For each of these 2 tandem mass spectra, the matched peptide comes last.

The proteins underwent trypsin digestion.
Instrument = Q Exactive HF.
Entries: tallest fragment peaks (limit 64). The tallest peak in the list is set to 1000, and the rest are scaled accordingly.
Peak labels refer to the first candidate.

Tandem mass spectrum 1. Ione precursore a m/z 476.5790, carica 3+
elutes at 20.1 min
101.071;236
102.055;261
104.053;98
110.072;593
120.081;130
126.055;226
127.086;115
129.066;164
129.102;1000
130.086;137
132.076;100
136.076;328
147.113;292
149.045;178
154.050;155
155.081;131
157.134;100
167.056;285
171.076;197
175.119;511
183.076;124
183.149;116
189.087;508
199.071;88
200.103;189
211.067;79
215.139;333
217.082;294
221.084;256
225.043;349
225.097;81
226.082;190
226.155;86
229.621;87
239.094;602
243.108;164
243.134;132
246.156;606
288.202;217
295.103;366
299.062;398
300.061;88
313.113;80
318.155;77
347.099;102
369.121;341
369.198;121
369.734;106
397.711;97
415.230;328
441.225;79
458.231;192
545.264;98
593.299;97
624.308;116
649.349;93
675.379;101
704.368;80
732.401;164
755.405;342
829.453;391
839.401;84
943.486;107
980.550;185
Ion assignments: 175.12 [y1 +R], 675.38 [y6], 732.40 [y7 +G], 829.45 [y8 +P], 415.23 [y8^2], 593.30 [y11^2 +NQN], 243.13 [b2 +LE], 215.14 [a2], 101.07 [imm(Q)], 102.06 [imm(E)]
Possible peptides:
1. LENQNPGGSIKDR, 0.99
Formula: C58H98N20O22

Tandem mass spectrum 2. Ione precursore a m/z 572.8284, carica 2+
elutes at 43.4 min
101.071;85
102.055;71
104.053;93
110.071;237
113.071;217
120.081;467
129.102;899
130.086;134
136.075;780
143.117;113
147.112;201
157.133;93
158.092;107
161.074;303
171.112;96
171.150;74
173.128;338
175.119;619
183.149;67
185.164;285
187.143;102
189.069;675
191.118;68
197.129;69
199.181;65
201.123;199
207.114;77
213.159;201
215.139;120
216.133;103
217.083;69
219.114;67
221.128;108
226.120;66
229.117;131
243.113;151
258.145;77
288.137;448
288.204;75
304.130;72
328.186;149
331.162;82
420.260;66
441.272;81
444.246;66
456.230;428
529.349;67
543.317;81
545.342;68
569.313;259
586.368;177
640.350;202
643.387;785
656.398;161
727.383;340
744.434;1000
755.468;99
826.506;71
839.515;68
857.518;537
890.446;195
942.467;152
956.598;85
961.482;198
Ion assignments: 175.12 [y1 +R], 288.20 [y2 +L], 529.35 [y5 +GAL], 586.37 [y6 +G], 643.39 [y7 +G], 744.43 [y8 +T], 857.52 [y9 +L], 189.07 [b2 +GM], 288.14 [b3 +V], 158.09 [y1-17], 839.52 [y9-18], 420.26 [y9-18^2], 161.07 [a2], 104.05 [imm(M)]
Possible peptides:
1. GMVLTGGGALLR, 0.99
Formula: C49H89N15O14S